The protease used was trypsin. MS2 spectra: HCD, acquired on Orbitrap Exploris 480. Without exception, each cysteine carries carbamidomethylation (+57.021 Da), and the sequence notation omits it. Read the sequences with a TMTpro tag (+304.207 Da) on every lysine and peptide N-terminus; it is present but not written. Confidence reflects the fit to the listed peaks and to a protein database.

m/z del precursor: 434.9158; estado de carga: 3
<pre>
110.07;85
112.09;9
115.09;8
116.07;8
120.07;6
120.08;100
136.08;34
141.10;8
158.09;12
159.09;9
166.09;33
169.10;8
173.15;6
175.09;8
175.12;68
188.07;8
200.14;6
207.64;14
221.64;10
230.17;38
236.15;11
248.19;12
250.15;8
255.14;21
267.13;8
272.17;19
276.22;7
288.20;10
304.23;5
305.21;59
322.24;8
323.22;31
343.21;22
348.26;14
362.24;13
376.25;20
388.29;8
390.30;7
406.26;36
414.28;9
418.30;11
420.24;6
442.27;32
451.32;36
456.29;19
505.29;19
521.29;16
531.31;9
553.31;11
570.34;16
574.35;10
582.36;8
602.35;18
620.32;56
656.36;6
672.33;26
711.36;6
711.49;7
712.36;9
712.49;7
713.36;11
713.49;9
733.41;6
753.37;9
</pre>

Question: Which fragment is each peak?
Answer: 175.12 [y1], 272.17 [y2], 343.21 [y3], 456.29 [y4], 570.34 [y5], 376.25 [b1], 505.29 [b2], 620.32 [b3], 733.41 [b4], 158.09 [y1-17], 255.14 [y2-17], 553.31 [y5-17], 348.26 [a1], 112.09 [immonium R-17], 305.21 [intact tag]

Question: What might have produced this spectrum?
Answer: AEDLNIAPR - confident

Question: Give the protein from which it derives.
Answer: 2-aminoethanethiol dioxygenase (ADO, Q96SZ5), residues 63 to 71.

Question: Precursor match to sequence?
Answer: The deviation from the calculated m/z of 434.9161 is -0.6 ppm.

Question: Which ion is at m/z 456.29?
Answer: The peak at m/z 456.29 is the ion y4, which here means the last 4 residues (IAPR), charge 1+.